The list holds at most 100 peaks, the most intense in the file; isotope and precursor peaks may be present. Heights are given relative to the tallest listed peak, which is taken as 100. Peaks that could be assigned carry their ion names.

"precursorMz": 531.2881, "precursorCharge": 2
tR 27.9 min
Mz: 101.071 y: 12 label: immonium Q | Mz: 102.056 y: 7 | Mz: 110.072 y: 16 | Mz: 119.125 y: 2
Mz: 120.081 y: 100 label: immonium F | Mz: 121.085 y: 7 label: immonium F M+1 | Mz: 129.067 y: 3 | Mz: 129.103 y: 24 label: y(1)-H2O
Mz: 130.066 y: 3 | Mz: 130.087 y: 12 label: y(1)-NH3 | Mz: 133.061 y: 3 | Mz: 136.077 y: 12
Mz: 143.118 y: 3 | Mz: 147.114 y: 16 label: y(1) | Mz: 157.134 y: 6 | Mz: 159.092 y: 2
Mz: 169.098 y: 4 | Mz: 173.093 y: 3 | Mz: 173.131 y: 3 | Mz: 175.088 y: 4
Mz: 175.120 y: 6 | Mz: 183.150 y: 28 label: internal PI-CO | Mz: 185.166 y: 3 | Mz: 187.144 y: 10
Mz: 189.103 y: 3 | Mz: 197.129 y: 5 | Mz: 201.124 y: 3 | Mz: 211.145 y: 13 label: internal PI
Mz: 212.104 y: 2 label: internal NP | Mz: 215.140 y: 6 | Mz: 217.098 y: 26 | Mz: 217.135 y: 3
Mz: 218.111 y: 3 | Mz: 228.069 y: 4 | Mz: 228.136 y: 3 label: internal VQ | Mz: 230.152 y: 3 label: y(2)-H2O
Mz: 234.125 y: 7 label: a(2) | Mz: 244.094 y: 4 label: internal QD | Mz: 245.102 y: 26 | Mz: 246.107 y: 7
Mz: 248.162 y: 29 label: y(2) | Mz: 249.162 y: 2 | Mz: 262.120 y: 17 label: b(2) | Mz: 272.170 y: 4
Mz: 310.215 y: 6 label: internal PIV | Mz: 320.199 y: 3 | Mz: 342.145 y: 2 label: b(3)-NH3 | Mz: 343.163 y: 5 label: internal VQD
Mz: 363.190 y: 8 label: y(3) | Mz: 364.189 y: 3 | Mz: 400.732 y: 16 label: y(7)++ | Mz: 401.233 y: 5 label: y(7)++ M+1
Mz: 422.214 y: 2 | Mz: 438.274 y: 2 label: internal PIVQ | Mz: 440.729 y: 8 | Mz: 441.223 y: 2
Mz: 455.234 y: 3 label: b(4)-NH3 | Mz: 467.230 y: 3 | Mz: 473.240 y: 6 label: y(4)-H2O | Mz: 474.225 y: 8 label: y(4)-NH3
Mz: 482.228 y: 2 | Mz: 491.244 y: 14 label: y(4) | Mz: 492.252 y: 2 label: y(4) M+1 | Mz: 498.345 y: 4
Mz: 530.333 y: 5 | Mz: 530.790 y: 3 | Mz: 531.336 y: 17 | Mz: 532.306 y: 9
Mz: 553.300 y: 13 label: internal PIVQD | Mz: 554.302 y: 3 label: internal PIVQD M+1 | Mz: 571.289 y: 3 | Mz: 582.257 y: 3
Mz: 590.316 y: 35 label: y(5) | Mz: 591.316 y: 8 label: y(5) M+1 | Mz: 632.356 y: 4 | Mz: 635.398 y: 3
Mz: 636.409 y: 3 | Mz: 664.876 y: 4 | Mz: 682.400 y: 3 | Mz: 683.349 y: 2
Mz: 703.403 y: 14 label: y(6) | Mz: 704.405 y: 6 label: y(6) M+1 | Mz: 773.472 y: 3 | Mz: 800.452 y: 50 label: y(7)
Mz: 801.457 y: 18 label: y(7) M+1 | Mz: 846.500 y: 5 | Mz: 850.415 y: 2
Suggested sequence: FNPIVQDTK, probability 99%
Modifications: none
Formula: C48H76N12O15
Mass error: +6.0 ppm
Matched intensity: 65%
Cleavages seen: 7 of 8
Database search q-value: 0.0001
Protein: Inorganic pyrophosphatase, mitochondrial (PPA2, P28239)
Position in protein: 98-106

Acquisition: The sample was sourced from Saccharomyces cerevisiae. Recorded for this sample: material: mitochondria; genotype: fmp40 deletion; method: Orbitrap Exploris 480, DDA positive mode. Proteolysis: trypsin. Peptides were fragmented with HCD.